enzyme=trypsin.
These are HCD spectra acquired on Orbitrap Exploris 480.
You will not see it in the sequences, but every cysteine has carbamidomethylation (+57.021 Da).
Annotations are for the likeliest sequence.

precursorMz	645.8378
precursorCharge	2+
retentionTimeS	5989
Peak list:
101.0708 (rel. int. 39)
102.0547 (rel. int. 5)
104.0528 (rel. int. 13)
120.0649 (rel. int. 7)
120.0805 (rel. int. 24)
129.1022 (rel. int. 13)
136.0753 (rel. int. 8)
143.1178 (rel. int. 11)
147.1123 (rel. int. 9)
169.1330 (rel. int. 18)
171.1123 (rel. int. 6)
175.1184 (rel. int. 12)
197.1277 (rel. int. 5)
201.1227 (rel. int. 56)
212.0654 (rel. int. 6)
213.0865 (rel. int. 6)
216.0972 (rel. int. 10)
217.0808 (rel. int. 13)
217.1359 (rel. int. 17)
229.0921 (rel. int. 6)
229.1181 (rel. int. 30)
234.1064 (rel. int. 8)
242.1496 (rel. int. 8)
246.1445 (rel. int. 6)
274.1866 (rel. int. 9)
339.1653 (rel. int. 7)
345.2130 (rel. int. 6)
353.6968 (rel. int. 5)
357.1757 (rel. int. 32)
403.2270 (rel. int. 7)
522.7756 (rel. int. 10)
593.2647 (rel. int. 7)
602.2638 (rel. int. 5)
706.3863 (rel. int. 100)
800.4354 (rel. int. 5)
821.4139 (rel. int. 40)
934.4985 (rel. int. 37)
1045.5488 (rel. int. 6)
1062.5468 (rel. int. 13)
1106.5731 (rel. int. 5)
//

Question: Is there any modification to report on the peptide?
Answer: None.

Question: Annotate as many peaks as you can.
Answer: 175.1184 y1, 706.3863 y6, 353.6968 y6++, 821.4139 y7, 934.4985 y8, 1062.5468 y9, 229.1181 b2, 357.1757 b3, 522.7756 y9-H2O++, 339.1653 b3-H2O, 201.1227 a2, 213.0865 int. DP, 242.1496 int. LQ, 101.0708 Imm-Q, 136.0753 Imm-Y

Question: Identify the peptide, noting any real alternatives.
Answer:
* DLQLDPAYLSR (99%)

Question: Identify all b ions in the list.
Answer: b2 and b3.

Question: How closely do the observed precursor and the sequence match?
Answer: The theoretical value, m/z 645.8381, yields a relative error of -0.4 ppm.